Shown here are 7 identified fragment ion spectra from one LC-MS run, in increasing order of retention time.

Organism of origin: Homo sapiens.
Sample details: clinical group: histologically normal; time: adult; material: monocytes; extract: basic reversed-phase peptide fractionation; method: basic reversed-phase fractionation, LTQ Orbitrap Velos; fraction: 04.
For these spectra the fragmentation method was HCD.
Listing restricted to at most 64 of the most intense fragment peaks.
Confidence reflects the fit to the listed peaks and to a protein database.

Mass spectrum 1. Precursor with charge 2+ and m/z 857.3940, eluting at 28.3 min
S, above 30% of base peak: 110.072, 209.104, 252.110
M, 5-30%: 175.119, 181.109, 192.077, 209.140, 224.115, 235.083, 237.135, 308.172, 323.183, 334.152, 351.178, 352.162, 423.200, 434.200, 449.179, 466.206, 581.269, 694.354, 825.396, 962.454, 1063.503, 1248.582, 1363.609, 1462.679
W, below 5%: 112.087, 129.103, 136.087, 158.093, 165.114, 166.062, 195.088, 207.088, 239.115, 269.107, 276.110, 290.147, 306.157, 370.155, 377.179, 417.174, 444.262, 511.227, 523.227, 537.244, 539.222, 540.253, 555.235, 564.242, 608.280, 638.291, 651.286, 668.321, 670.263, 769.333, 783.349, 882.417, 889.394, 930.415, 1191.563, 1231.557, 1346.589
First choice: (carb)-AHVDGQTHMLFGSDR, very strong
Mods: carbamylation on the N-terminus; Precursor mass error: +2.7 ppm
Assigned peaks:
H immonium	110.072
R-NH3 immonium	112.087
y1-NH3	158.093
y1	175.119
internal HV-CO	209.140
a2	224.115
internal HV	237.135
internal TH	239.115
b2	252.110
internal HM	269.107
y2	290.147
a3	323.183
b3	351.178
internal HVD	352.162
internal THM	370.155
y3	377.179
y4-NH3	417.174
y4	434.200
b4	466.206
b5	523.227
y5-NH3	564.242
y5	581.269
b6	651.286
y6	694.354
y7	825.396
b8	889.394
y8	962.454
y9	1063.503
y10	1191.563
y11-NH3	1231.557
y11	1248.582
y12-NH3	1346.589
y12	1363.609
y13	1462.679

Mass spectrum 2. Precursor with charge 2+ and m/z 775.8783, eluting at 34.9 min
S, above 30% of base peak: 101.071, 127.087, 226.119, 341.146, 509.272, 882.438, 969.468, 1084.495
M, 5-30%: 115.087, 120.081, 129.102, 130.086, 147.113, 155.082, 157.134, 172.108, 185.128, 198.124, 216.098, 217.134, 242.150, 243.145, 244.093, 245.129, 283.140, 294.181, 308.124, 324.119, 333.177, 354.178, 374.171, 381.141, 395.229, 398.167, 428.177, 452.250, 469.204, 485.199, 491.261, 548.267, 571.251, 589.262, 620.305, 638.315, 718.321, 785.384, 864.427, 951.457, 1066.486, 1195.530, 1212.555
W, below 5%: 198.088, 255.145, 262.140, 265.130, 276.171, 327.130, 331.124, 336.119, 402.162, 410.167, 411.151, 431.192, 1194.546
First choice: IAGPQDSPFEGGTFK, very strong
Mods: none; Precursor mass error: +0.5 ppm
Assigned peaks:
Q immonium	101.071
F immonium	120.081
internal GP-CO	127.087
y1-H2O	129.102
y1-NH3	130.086
y1	147.113
internal GP	155.082
a2	157.134
b2	185.128
internal GGT-H2O	198.088
internal PQ-CO	198.124
internal GGT	216.098
internal PF-CO	217.134
internal PQ	226.119
b3	242.150
internal QD	244.093
internal PF	245.129
y2-H2O	276.171
internal GPQ	283.140
y2	294.181
internal QDS	331.124
internal PQD	341.146
internal AGPQ	354.178
internal PFE	374.171
y3	395.229
internal GPQD	398.167
internal PQDS	428.177
internal PFEG	431.192
y4	452.250
y5-H2O	491.261
y5	509.272
internal PFEGGT	589.262
y6-H2O	620.305
y6	638.315
y7	785.384
y8-H2O	864.427
y8	882.438
y9-H2O	951.457
y9	969.468
y10-H2O	1066.486
y10	1084.495
y11-H2O	1194.546
y11-NH3	1195.530
y11	1212.555

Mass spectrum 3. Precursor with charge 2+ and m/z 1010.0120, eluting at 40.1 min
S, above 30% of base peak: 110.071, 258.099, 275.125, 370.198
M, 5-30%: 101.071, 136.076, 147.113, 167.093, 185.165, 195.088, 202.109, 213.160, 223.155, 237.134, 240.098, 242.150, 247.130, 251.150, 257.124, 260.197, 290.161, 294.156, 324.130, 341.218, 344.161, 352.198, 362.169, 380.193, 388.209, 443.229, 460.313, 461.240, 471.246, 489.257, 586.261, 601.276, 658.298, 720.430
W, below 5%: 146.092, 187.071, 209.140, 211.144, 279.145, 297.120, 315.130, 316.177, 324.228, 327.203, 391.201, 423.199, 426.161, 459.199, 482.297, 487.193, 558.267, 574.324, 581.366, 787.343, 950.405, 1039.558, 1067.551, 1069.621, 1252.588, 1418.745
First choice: HHITPLLSAVYEGHVSC(cam)V, strong
Mods: carbamidomethylation on C17; Precursor mass error: +2.5 ppm
Assigned peaks:
H immonium	110.071
Y immonium	136.076
internal GH-CO	167.093
internal EG	187.071
internal GH	195.088
internal HV-CO	209.140
internal PL	211.144
internal HI-CO	223.155
internal HV	237.134
a2	247.130
internal HI	251.150
b2	275.125
internal GHV	294.156
internal EGH	324.130
internal PLL	324.228
internal HIT	352.198
b3-H2O	370.198
b3	388.209
internal EGHV	423.199
b4-H2O	471.246
internal PLLSA	482.297
internal YEGH	487.193
b4	489.257
internal PLLSAV	581.366
y5	601.276
y6	658.298
y7	787.343
y8	950.405
b10	1069.621
b13	1418.745

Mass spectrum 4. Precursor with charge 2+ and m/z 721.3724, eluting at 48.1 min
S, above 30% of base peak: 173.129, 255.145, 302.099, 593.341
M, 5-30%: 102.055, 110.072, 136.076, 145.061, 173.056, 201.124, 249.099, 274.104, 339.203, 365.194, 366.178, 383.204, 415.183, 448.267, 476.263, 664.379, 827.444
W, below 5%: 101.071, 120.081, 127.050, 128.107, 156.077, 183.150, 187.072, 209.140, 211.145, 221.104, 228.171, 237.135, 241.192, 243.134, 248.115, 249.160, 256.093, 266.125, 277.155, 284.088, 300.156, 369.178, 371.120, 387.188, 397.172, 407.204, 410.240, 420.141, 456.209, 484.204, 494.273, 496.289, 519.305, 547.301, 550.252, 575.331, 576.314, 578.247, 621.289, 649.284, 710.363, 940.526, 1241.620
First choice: SIN(deam)GELYAPLQHV, very strong
Mods: deamidation on N3; Precursor mass error: +3.7 ppm
Assigned peaks:
Q immonium	101.071
E immonium	102.055
H immonium	110.072
Y immonium	136.076
internal N(deam)G-CO	145.061
internal N(deam)G	173.056
a2	173.129
internal PL-CO	183.150
internal GE	187.072
b2	201.124
internal PL	211.145
y2-H2O	237.135
internal EL	243.134
internal LY-CO	249.160
y2	255.145
internal QH	266.125
internal LY	277.155
internal N(deam)GE-H2O	284.088
internal GEL	300.156
internal N(deam)GE	302.099
internal PLQ	339.203
y3-H2O	365.194
y3-NH3	366.178
y3	383.204
internal APLQ	410.240
internal IN(deam)GE	415.183
internal PLQH	476.263
b5-H2O	484.204
y4	496.289
y5-NH3	576.314
y5	593.341
y6	664.379
y7	827.444
y8	940.526
y11	1241.620

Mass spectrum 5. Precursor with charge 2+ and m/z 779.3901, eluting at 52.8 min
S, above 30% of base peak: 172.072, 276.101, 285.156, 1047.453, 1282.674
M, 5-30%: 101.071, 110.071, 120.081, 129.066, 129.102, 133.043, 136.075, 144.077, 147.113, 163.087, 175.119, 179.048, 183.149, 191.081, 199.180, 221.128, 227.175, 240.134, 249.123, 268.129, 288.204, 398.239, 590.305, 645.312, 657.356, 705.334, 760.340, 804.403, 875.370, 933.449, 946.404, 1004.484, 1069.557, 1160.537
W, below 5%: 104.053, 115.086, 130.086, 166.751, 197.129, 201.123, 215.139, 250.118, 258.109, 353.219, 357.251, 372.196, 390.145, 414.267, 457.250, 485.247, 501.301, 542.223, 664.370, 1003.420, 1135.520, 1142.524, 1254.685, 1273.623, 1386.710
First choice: (carb)-QLLLTADDRVNPC(cam), very strong
Mods: carbamylation on the N-terminus and carbamidomethylation on C13; Precursor mass error: +2.5 ppm
Assigned peaks:
Q immonium	101.071
C(cam) immonium	133.043
a1	144.077
b1	172.072
y1	179.048
internal LT-H2O	197.129
internal LL-CO	199.180
internal LT	215.139
internal LL	227.175
b2-NH3	268.129
y2	276.101
b2	285.156
y3	390.145
b3	398.239
internal DRVN	485.247
y5	645.312
y6	760.340
y7	875.370
y8	946.404
y9	1047.453
b9	1069.557
y10-H2O	1142.524
y10	1160.537
a11	1254.685
y11	1273.623
b11	1282.674
y12	1386.710

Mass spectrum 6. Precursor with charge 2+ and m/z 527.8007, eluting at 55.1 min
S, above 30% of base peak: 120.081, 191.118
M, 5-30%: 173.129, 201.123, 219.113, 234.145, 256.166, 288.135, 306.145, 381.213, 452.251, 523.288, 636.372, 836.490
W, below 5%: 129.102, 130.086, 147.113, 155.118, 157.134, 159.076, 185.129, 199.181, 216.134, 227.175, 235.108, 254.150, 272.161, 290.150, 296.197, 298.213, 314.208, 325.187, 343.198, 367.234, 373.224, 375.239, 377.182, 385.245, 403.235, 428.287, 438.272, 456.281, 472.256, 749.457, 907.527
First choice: FASILAAFSK, very strong
Mods: none; Precursor mass error: +0.9 ppm
Assigned peaks:
F immonium	120.081
y1-H2O	129.102
y1-NH3	130.086
y1	147.113
internal LA-CO	157.134
internal AS	159.076
internal SI-CO	173.129
internal LA	185.129
a2	191.118
internal IL-CO	199.181
internal SI	201.123
y2-H2O	216.134
b2	219.113
internal IL	227.175
y2	234.145
internal FS	235.108
internal ASI-H2O	254.150
internal LAA	256.166
internal ASI	272.161
b3-H2O	288.135
internal AAF	290.150
internal SIL-H2O	296.197
internal ILA	298.213
b3	306.145
internal SIL	314.208
internal AAFS	377.182
y3	381.213
internal ASIL	385.245
internal LAAF	403.235
y4	452.251
y5	523.288
y6	636.372
y7	749.457
y8	836.490
y9	907.527

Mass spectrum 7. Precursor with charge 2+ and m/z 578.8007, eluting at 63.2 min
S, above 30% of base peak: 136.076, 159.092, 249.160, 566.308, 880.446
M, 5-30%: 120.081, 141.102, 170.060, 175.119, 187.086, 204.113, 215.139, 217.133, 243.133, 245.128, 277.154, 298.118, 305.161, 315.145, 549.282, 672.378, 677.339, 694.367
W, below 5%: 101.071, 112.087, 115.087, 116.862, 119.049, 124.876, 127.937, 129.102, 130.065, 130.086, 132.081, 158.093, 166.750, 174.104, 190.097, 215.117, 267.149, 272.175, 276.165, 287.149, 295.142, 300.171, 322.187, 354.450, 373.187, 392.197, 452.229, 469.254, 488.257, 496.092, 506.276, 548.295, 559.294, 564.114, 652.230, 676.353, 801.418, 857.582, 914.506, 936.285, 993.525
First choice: YLWQPFFR, very strong
Mods: none; Precursor mass error: +0.3 ppm
Assigned peaks:
Q immonium	101.071
R-NH3 immonium	112.087
F immonium	120.081
Y immonium	136.076
y1-NH3	158.093
W immonium	159.092
y1	175.119
internal PF-CO	217.133
internal PF	245.128
a2	249.160
internal FF-CO	267.149
internal LW-CO	272.175
b2	277.154
internal WQ-CO	287.149
internal FF	295.142
internal LW	300.171
y2-NH3	305.161
internal WQ	315.145
y2	322.187
internal QPF	373.187
internal PFF	392.197
y3-NH3	452.229
y3	469.254
y4-H2O	548.295
y4-NH3	549.282
y4	566.308
y5-NH3	677.339
y5	694.367
y6	880.446
y7	993.525